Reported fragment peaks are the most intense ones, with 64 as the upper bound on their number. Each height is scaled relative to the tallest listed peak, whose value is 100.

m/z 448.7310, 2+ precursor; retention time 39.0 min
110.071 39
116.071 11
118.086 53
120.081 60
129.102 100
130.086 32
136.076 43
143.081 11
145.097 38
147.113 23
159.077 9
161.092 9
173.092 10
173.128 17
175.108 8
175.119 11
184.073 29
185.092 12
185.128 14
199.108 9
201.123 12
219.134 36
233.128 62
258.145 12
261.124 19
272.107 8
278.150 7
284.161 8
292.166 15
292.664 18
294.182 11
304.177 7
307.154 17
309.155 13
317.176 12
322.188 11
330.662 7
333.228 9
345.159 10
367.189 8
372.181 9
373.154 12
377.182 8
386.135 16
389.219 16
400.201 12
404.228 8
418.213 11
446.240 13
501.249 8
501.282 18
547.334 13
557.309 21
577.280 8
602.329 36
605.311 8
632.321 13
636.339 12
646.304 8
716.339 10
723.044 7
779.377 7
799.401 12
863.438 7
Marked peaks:
| m/z | ion |
|---|---|
| 118.086 | y1 +V |
| 219.134 | y2 +T |
| 636.339 | y6 |
| 799.401 | y7 +Y |
| 400.201 | y7++ |
| 261.124 | b2 +PY |
| 389.219 | b3 +K |
| 446.240 | b4 +G |
| 577.280 | b5 +M |
| 779.377 | b7 +TT |
| 201.123 | y2-H2O |
| 330.662 | b6-H2O++ |
| 233.128 | a2 |
| 418.213 | internal KGMT |
| 136.076 | immonium Y |
Top hit: PYKGMTTV (almost certain)
PTMs: none
Precursor mass error: +0.1 ppm
Intensity explained: 29%
Backbone bonds with an ion: 7 of 7
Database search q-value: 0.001
Species: Homo sapiens
Neutral mass: 895.447 Da

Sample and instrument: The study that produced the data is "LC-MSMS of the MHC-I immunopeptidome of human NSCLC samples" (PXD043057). The analysed material came from Homo sapiens. The sample: material: lung tumor tissue; clinical group: non-small cell lung carcinoma; extract: MHC class I immunoprecipitation (W6/32), eluted peptides. Peptides analyzed as is, no protease digest. The mass spectrometer used for acquisition was orbitrap.